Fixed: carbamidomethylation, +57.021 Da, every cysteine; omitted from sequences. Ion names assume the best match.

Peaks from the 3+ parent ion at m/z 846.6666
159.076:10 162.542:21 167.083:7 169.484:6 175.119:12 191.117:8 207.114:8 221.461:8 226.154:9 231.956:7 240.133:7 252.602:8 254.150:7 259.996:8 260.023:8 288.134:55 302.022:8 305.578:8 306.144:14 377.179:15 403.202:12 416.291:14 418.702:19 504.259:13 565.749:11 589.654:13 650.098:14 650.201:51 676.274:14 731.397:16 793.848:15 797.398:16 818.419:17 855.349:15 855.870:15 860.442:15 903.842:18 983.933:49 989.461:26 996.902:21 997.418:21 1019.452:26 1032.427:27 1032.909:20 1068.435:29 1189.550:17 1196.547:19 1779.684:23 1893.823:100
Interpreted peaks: 175.119: y(1) +R, 416.291: y(3) +LK, 731.397: y(6) +EAD, 860.442: y(7) +E, 1189.550: y(10) +AEE, 159.076: b(2) +AS, 306.144: b(3) +F, 377.179: b(4) +A, 903.842: y(15)-H3PO4^2, 996.902: y(16)-H3PO4^2, 1032.427: y(17)-H3PO4^2, 288.134: b(3)-H2O
Call: ASFAAWS(ph)EHS(ph)DAEEEEADLKR
Reliability: probable
Other possibilities: nothing close
Modifications: phosphorylation on S7 and phosphorylation on S10 | Calculated monoisotopic mass: 2536.9785 Da | Mass error: -0.2 ppm | Intensity explained: 26% | Order not fixed by the main ion series: A1-S2, A5-D11, A12-E14, E16-D18, L19-K20

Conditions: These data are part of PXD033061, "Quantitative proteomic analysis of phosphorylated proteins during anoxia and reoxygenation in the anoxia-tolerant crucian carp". Material from Carassius carassius was analysed. Recorded for this sample: material: brain; extract: phosphopeptides (TiO2 enrichment). Cleavage enzyme: trypsin. The instrument used was Q Exactive.